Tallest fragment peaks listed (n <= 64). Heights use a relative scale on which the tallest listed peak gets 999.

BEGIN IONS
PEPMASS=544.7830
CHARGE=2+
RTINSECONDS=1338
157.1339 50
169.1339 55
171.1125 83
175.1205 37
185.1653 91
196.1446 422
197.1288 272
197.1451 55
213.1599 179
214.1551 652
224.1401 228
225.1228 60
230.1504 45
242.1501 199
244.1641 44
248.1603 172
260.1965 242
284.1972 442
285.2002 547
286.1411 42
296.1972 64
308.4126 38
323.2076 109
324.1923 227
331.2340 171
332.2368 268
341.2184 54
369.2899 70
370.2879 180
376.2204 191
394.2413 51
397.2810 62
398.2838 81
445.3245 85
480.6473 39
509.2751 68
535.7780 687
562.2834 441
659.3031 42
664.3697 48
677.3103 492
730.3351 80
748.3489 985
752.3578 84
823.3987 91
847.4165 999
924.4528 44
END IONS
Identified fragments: y2 +TK = 248.1603, y4 +GA = 376.2204, y6 +GE = 562.2834, y7 +D = 677.3103, y8 +A = 748.3489, y9 +V = 847.4165, b2 +QI = 242.1501, b3 +V = 341.2184, y2-H2O = 230.1504, y7-H2O = 659.3031, y8-H2O = 730.3351, b2-H2O = 224.1401, b2-NH3 = 225.1228, b3-H2O = 323.2076, b3-NH3 = 324.1923, b4-H2O = 394.2413, b5-H2O = 509.2751, b8-H2O = 752.3578, b9-H2O = 823.3987, a2 = 214.1551, precursor-H2O²⁺ = 535.7780, int. VA = 171.1125, int. IV-CO = 185.1653, int. IV = 213.1599, int. IVA = 284.1972, int. VAD = 286.1411
Possible sequences:
1) QIVADGEGATK (99%)
Calculated mass: 1087.5510 Da | Explained intensity: 70% | Protein's organism: Aquifex aeolicus | Neutral mass: 1087.551 Da | Order not shown by the fragments: Q1-I2, G6-E7, G8-A9, T10-K11

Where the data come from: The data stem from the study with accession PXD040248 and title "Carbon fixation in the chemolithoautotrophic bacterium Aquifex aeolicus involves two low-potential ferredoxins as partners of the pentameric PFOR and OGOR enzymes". Origin (species): Aquifex aeolicus. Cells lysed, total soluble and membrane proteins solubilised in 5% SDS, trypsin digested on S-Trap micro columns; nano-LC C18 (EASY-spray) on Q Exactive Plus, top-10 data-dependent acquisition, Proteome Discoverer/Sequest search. Sample conditions: strain: VF5; material: cells; medium: SME mineral medium with thiosulfate under H2/CO2; time: late exponential phase; extract: total protein extract (5% SDS), S-Trap digestion. The proteins had been digested by trypsin. Fragmentation method: HCD.